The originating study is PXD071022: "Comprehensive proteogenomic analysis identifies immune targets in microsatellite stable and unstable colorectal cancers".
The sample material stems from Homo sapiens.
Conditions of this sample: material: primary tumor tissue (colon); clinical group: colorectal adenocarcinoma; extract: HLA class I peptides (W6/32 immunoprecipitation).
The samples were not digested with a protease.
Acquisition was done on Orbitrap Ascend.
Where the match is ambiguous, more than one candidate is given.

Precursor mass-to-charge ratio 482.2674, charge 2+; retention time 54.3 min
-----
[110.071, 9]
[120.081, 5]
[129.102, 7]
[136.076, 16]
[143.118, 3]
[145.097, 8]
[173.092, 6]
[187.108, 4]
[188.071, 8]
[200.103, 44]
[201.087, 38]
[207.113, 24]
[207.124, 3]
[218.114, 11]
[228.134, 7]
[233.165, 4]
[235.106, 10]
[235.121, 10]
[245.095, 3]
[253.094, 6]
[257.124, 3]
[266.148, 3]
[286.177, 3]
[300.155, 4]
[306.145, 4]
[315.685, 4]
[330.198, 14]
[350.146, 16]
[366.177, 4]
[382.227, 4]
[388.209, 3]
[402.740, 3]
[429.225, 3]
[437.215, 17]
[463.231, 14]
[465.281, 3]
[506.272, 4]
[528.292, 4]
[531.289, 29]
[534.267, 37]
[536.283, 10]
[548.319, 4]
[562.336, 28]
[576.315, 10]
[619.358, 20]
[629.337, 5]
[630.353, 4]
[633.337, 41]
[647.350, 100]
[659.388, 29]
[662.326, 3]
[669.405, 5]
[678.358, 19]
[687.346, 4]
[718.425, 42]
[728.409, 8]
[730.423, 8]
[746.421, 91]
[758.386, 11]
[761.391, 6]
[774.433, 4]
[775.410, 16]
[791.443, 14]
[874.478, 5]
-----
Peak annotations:
ion	m/z
y2+ +QA	218.114
b4+	463.231
b5+ +L	576.315
b6+ +A	647.350
b7+ +V	746.421
b8+ +Q	874.478
y2-H2O+	200.103
y2-NH3+	201.087
y3-NH3+	300.155
b6-H2O+	629.337
b7-H2O+	728.409
b8-NH3++	429.225
a5+	548.319
a6+	619.358
a7+	718.425
internal-PHD	350.146
internal-HDL	366.177
internal-HDLA	437.215
internal-PHDLA	534.267
internal-PHDLAV	633.337
imm. H	110.071
Peptide call: LPHDLAVQA (confident)
Modified residues: none
Chemical formula: C43H70N12O13
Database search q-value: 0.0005
From protein: Eukaryotic translation initiation factor 4E transporter (EIF4ENIF1, Q9NRA8)
Protein's organism: Homo sapiens
Residues whose order the peaks leave open: L1-D4